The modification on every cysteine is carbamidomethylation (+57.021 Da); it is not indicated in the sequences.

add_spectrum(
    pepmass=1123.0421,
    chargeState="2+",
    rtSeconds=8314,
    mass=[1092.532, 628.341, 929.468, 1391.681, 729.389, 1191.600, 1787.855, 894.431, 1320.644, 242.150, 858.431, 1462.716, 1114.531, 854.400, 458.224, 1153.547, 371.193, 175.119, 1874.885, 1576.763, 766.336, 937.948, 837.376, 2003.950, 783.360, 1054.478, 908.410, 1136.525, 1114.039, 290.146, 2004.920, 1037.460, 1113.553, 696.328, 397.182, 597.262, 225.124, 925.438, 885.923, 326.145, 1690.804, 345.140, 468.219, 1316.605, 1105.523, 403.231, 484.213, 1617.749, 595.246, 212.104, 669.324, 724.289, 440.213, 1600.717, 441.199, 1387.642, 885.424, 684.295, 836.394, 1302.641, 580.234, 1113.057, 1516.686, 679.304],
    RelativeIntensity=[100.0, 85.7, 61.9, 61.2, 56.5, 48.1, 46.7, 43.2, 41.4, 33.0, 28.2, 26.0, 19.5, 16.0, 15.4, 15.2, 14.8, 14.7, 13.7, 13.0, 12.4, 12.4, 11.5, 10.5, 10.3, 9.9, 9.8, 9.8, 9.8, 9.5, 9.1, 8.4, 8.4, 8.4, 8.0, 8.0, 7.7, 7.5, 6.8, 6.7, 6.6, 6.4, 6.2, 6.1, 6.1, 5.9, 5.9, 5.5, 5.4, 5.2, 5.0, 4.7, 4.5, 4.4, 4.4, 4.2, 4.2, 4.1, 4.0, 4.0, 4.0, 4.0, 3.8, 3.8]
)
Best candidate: LQESPNNAAEVYAETPQLDR, probability 99%
Formula: C95H149N27O36
Monoisotopic mass: 2244.0659 Da
Precursor error: +1.7 ppm
Backbone bonds with an ion: 17 of 19
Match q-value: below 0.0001
Neutral mass: 2244.070 Da
Order not fixed by the main ion series: L1-Q2, P16-Q17
Labelled peaks: 175.119: y1, 290.146: y2, 403.231: y3, 628.341: y5, 729.389: y6, 858.431: y7, 929.468: y8, 1092.532: y9, 1191.600: y10, 1320.644: y11, 1391.681: y12, 1462.716: y13, 1576.763: y14, 1690.804: y15, 1787.855: y16, 894.431: y16 2+, 1874.885: y17, 937.948: y17 2+, 242.150: b2, 371.193: b3, 458.224: b4, 669.324: b6, 783.360: b7, 854.400: b8, 925.438: b9, 1054.478: b10, 1153.547: b11, 1316.605: b12, 1387.642: b13, 1516.686: b14, 1617.749: b15, 1302.641: y11-H2O, 885.424: y16-H2O 2+, 885.923: y16-NH3 2+, 225.124: b2-NH3, 440.213: b4-H2O, 441.199: b4-NH3, 766.336: b7-NH3, 836.394: b8-H2O, 837.376: b8-NH3, 908.410: b9-NH3, 1037.460: b10-NH3, 1136.525: b11-NH3, 1600.717: b15-NH3, 1114.039: p-H2O 2+, 1114.531: p-NH3 2+, 212.104: PN internal, 326.145: PNN internal, 345.140: QES internal, 397.182: PNNA internal, 468.219: PNNAA internal, 597.262: PNNAAE internal

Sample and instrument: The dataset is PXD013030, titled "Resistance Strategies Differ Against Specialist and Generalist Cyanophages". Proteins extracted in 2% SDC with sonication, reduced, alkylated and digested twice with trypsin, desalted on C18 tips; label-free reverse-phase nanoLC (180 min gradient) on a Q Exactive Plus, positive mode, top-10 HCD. Conditions of this sample: organism: Synechococcus; treatment: cyanophage infection. Enzyme: trypsin. Spectra were acquired by HCD fragmentation.